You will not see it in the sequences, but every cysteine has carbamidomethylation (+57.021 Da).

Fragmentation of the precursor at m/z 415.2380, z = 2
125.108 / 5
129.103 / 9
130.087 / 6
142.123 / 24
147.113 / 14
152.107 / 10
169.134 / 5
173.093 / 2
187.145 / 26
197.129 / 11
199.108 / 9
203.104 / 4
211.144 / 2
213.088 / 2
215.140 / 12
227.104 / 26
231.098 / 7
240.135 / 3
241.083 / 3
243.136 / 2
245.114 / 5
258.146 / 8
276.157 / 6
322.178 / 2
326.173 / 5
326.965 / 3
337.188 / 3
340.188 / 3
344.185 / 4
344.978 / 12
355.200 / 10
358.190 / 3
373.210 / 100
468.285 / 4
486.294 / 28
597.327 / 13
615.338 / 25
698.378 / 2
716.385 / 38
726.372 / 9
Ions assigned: {"147.113": "y1 +K", "276.157": "y2 +E", "373.210": "y3 +P", "486.294": "y4 +L", "615.338": "y5 +E", "716.385": "y6 +T", "215.140": "b2 +LT", "344.185": "b3 +E", "129.103": "y1-H2O", "130.087": "y1-NH3", "258.146": "y2-H2O", "355.200": "y3-H2O", "468.285": "y4-H2O", "597.327": "y5-H2O", "698.378": "y6-H2O", "197.129": "b2-H2O", "326.173": "b3-H2O", "187.145": "a2", "199.108": "int PE-CO", "203.104": "int TE-CO", "211.144": "int LP", "213.088": "int TE-H2O", "227.104": "int PE", "231.098": "int TE", "243.136": "int EL", "322.178": "int ELP-H2O", "340.188": "int ELP"}
Call: LTELPEK [98%]
Chemical formula: C37H64N8O13
Error: +2.6 ppm
Explained intensity: 81%
Precursor neutral mass: 828.461 Da
Order not fixed by the main ion series: none

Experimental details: Source species: Homo sapiens. Protease used: trypsin. Peptides were fragmented with HCD.